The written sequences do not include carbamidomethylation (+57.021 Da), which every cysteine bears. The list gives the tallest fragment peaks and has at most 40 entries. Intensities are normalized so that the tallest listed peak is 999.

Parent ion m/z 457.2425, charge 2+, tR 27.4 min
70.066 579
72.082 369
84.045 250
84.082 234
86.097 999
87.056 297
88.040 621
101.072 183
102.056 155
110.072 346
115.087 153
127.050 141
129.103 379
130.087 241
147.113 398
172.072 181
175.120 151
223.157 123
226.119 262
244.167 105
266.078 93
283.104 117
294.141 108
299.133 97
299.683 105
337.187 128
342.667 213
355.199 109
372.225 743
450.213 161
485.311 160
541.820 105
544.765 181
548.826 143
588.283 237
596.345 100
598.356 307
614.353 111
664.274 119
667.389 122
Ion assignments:
70.066: imm(P)
84.045: imm(E-H2O)
84.082: imm(K-NH3)
86.097: imm(L/I)
87.056: a1
101.072: imm(Q)
102.056: imm(E)
129.103: y1-H2O
130.087: y1-NH3
147.113: y1
172.072: b2
226.119: int. PQ
283.104: b3-NH3
355.199: y3-NH3
372.225: y3
485.311: y4
596.345: y5-H2O
614.353: y5
Top hit: NGQELPQK, probability 0.99
Modifications: none; Chemical formula: C38H64N12O14; Matched intensity: 57%; Cleavages seen: 5 of 7; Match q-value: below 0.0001; Protein's organism: Mus musculus; Measured neutral mass: 912.470 Da

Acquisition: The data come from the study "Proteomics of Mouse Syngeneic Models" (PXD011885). Derived from Mus musculus. Sample details: strain: EL4; tumor type: T cell lymphoma; extract: membrane-enriched fraction. Cleavage enzyme: trypsin. The instrument in this experiment was Q Exactive; ions were fragmented by HCD.